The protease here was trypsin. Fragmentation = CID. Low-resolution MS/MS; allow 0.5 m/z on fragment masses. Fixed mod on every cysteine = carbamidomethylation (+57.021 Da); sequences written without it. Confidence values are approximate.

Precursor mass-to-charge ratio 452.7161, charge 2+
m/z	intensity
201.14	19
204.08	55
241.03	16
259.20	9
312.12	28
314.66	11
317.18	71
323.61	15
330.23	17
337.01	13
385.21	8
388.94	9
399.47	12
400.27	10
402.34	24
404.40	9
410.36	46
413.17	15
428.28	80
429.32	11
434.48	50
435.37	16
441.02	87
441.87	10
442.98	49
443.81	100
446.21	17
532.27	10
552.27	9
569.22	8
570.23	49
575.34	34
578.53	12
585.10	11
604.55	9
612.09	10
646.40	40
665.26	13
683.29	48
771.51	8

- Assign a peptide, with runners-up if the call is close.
  EEAEELGK
Conf.: very high

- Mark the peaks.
  204.08: y2
241.03: b2-H2O
259.20: b2
312.12: b3-H2O
317.18: y3
330.23: b3
443.81: precursor-H2O^2
446.21: y4
570.23: b5-H2O
575.34: y5
646.40: y6
683.29: b6-H2O

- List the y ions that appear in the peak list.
  y2, y3, y4, y5 and y6.

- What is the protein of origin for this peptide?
  DNA topoisomerase 4 subunit A (parC, Q45066), residues 440 to 447.

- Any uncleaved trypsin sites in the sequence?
  Count: 0.